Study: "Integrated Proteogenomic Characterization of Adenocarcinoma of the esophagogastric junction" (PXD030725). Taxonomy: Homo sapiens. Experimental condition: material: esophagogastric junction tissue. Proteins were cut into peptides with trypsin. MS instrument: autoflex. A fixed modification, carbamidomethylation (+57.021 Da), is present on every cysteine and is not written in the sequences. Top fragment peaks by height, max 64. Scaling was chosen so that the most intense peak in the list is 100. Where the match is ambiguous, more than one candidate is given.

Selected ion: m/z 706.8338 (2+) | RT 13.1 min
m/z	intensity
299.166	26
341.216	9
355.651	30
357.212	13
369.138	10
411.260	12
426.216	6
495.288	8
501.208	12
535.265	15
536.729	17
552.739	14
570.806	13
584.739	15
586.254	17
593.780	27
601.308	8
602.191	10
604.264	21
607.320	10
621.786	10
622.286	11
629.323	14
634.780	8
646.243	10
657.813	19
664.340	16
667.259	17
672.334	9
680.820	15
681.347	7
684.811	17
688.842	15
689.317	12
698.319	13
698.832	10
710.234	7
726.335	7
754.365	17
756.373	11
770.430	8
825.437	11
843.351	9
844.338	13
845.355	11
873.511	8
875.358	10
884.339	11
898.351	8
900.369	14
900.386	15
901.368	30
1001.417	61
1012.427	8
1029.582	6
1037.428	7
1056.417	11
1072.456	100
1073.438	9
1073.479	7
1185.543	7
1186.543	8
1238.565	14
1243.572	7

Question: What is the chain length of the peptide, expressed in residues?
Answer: A total of 13 residues.

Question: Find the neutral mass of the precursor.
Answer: 1411.653 Da, i.e. (m/z − 1.00728) × 2.

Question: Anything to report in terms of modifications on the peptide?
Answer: No, none.

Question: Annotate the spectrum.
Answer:
1072.456: y9
1001.417: y8
536.729: y9++
586.254: y4
900.369: y7
1238.565: b12
698.319: p-NH3++
501.208: y8++
622.286: y11++ iso1
621.786: y11++
341.216: b4
843.351: y6
1186.543: y10 iso1
495.288: b6-H2O
1185.543: y10
681.347: b8-H2O
426.216: y3

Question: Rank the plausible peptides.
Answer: GIGIATGEQCHNR
Assignment confidence: 0.99
Close rivals: none in contention

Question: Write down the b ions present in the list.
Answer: b4 and b12.